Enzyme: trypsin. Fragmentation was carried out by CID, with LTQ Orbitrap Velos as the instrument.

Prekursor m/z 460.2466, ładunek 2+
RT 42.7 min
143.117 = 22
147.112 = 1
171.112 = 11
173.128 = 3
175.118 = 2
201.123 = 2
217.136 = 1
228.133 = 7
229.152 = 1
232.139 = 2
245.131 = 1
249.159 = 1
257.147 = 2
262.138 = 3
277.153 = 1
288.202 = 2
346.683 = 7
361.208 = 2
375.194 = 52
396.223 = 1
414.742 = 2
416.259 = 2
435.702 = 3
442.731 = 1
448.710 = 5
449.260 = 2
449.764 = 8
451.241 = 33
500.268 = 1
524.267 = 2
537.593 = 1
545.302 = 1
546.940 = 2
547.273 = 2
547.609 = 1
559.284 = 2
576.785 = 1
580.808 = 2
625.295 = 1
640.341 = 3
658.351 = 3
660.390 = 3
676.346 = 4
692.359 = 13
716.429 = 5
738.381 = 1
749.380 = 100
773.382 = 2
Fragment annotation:
mz,ion
147.112,y1
262.138,y2
361.208,y3
524.267,y4
692.359,y6
346.683,y6++
749.380,y7
375.194,y7++
171.112,b2
228.133,b3
396.223,b5
559.284,b6
658.351,b7
773.382,b8
640.341,b7-H2O
143.117,a2
451.241,precursor-H2O++
Rank 1: GIGPAYVDK
Est. probability: 0.99
Formula: C42H66N10O13 | Calculated monoisotopic mass: 918.4811 Da | Intensity explained: 80% | Bond coverage: 6 of 8 | Precursor neutral mass: 918.479 Da | Order taken from the database: G1-I2, P4-A5